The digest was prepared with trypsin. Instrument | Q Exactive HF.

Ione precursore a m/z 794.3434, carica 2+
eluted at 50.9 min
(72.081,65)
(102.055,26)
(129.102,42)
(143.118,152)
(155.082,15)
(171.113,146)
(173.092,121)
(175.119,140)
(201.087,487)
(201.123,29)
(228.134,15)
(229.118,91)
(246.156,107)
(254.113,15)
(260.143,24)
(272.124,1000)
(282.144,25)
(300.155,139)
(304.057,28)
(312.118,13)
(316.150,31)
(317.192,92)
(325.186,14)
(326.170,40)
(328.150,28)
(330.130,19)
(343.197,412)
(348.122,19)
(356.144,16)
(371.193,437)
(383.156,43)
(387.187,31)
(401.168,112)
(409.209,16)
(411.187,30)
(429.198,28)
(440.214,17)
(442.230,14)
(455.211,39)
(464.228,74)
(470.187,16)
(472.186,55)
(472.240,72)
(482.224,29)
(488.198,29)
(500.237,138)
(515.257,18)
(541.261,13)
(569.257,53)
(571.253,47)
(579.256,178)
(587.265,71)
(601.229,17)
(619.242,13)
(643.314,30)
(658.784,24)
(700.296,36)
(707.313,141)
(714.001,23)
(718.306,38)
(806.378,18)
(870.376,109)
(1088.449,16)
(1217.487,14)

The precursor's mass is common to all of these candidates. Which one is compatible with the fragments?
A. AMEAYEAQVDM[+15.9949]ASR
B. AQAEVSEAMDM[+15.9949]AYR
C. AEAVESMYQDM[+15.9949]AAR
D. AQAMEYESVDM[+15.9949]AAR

The answer is AEAVESMYQDM[+15.9949]AAR, option C.

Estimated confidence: 99%
Fragment matches: [(272.124, "b3"), (201.087, "b2"), (371.193, "b4"), (343.197, "a4"), (579.256, "y5"), (143.118, "int AV-CO"), (171.113, "int AV"), (707.313, "y6"), (175.119, "y1"), (300.155, "int EAV"), (500.237, "b5"), (173.092, "a2"), (870.376, "y7"), (246.156, "y2"), (317.192, "y3"), (229.118, "int VE"), (464.228, "y4"), (472.240, "a5"), (587.265, "b6"), (72.081, "imm. V"), (569.257, "b6-H2O"), (718.306, "b7"), (700.296, "b7-H2O"), (387.187, "int AVES"), (316.150, "int VES"), (643.314, "y6-CH4SO"), (201.123, "int VE-CO"), (482.224, "b5-H2O"), (429.198, "int EAVE"), (102.055, "imm. E"), (282.144, "int EAV-H2O"), (658.784, "y11 2+"), (348.122, "int ESM"), (515.257, "y5-CH4SO"), (806.378, "y7-CH4SO"), (1088.449, "y9"), (254.113, "b3-H2O"), (1217.487, "y10")]